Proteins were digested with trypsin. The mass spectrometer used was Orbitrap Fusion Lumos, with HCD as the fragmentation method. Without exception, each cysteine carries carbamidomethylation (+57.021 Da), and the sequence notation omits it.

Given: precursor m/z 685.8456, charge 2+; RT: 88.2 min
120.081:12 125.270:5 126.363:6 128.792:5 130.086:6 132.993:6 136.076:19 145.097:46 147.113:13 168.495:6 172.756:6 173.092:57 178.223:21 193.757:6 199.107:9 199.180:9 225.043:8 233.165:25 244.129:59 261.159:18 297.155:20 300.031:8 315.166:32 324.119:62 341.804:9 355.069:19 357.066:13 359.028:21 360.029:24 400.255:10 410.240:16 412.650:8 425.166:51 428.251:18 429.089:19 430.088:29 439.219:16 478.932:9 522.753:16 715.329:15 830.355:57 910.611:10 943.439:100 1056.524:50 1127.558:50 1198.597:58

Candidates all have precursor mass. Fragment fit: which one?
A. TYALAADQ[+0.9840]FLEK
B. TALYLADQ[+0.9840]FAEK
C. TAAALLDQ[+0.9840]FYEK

TAAALLDQ[+0.9840]FYEK, labeled C. Matching b and y ions: 1 for A, 3 for B and 12 for C.

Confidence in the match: 98%
Matched peaks: imm F at 120.08, y1-NH3 at 130.09, imm Y at 136.08, a2 at 145.10, y1 at 147.11, b2 at 173.09, b3 at 244.13, b4-H2O at 297.16, b4 at 315.17, a5 at 400.26, b5-H2O at 410.24, b5 at 428.25, y3 at 439.22, y5 at 715.33, y6 at 830.36, y7 at 943.44, y8 at 1056.52, y9 at 1127.56, y10 at 1198.60